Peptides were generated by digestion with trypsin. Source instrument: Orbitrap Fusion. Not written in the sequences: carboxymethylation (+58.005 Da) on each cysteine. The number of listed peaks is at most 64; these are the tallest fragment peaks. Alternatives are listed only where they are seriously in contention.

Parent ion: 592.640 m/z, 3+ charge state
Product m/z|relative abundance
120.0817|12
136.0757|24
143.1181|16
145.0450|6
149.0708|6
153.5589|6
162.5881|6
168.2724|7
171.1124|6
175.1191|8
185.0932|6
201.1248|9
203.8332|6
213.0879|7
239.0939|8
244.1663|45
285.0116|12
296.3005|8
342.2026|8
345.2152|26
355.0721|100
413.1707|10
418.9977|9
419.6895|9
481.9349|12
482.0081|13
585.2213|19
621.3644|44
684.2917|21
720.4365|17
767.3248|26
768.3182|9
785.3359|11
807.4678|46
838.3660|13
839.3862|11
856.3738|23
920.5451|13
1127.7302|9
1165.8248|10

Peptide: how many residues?
Residue count: 17.

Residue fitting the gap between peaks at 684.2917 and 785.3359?
The distance between the peaks is 101.0442, which fits the residue mass of threonine (T), 101.0477.

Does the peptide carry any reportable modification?
No, none.

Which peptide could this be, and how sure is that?
1. DPAEDGVTALSVYLTPK (0.99)

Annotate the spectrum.
- y7, 807.4678
- y2, 244.1663
- y5, 621.3644
- b8-H2O, 767.3248
- y3, 345.2152
- Y immonium, 136.0757
- b9, 856.3738
- b7, 684.2917
- b6, 585.2213
- y6, 720.4365
- y8, 920.5451
- b9-H2O, 838.3660
- b8, 785.3359
- b4, 413.1707
- internal VT, 201.1248
- b2, 213.0879
- a2, 185.0932

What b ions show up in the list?
b2, b4, b6, b7, b8 and b9.

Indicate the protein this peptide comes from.
SH3KBP1-binding protein 1 (SHKBP1, Q8TBC3), residues 371 to 387.